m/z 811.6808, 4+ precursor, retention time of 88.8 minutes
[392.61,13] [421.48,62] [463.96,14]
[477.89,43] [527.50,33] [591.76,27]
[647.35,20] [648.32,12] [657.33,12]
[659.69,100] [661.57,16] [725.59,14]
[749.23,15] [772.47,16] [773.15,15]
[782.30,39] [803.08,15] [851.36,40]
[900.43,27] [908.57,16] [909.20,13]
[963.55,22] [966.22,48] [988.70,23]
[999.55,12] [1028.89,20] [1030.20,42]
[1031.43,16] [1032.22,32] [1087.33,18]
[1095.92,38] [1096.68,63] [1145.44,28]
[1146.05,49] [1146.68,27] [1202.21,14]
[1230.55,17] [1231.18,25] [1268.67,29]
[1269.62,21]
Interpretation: [+304.2071]-VENHGLVEMDDK[+304.2071]PTAVYTISNFR, 99%
Mods: a TMTpro tag on the N-terminus and a TMTpro tag on K12
Calculated monoisotopic mass: 3242.6891 Da
Error: +1.5 ppm
Matched intensity: 65%
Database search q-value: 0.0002
Precursor neutral mass: 3242.694 Da
Order not shown by the fragments: V1-N3, P13-A15, Y17-R23
Interpreted peaks: 392.61: b4^2+; 421.48: b5^2+; 477.89: b6^2+; 527.50: b7^2+; 591.76: b8^2+; 647.35: b3; 657.33: b9^2+; 659.69: b12^3+; 749.23: b15^3+; 772.47: b11^2+; 782.30: b16^3+; 851.36: y12^2+; 900.43: y7; 908.57: y13^2+; 966.22: y14^2+; 988.70: b12^2+; 999.55: y8; 1095.92: y16^2+; 1146.05: y17^2+; 1202.21: y18^2+; 1230.55: y19^2+; 1268.67: y11; 1269.62: y11 13C

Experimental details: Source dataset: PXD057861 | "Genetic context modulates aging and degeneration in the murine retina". The material is from Mus musculus. Sample details: material: retina; mixed conditions: nine mouse strains at 4, 12 and 18 months, both sexes, plus pooled carrier channel. Protease for the digest: trypsin. Acquisition: CID on Orbitrap Eclipse. Fragments were measured at unit resolution, so match them within 0.5 m/z.